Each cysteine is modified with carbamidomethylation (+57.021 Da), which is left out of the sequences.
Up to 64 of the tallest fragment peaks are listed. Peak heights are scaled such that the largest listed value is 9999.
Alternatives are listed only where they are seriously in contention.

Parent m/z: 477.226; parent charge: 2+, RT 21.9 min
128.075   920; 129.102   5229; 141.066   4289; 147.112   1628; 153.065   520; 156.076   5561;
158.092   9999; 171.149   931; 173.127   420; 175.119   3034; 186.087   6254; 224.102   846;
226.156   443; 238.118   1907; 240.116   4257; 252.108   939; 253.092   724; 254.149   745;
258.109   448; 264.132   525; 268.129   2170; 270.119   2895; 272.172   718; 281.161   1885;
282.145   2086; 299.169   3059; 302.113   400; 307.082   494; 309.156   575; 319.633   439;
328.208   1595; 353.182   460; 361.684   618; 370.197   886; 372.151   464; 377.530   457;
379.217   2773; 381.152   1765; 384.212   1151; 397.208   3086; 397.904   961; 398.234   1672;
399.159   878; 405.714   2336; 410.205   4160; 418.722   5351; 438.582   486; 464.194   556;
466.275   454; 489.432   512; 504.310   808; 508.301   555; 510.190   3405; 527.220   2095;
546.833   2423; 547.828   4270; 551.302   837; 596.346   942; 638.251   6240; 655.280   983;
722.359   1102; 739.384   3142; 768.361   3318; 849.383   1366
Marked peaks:
ion	m/z
y1 +H	156.076
y2 +N	270.119
y3 +E	399.159
y4 +Q	527.220
y5 +Q	655.280
y6 +L	768.361
b2 +NA	186.087
b3 +L	299.169
y2-H2O	252.108
y2-NH3	253.092
y3-H2O	381.152
y4-NH3	510.190
y5-NH3	638.251
y5-NH3²⁺	319.633
b3-H2O	281.161
b3-NH3	282.145
b4-NH3	410.205
a2	158.092
internal QE	258.109
internal QEN	372.151
Possible identities: {"NALQQENH": "99%"}
Calculated monoisotopic mass: 952.4363 Da | Matched intensity: 46% | Bond coverage: 6 of 7 | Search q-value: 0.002 | Order not fixed by the main ion series: N1-A2

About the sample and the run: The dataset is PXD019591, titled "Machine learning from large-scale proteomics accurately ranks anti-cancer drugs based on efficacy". The sample derives from Homo sapiens. Recorded for this sample: material: cancer cell line. The protein sample was treated with trypsin for digestion. The spectra were recorded on Q Exactive Plus.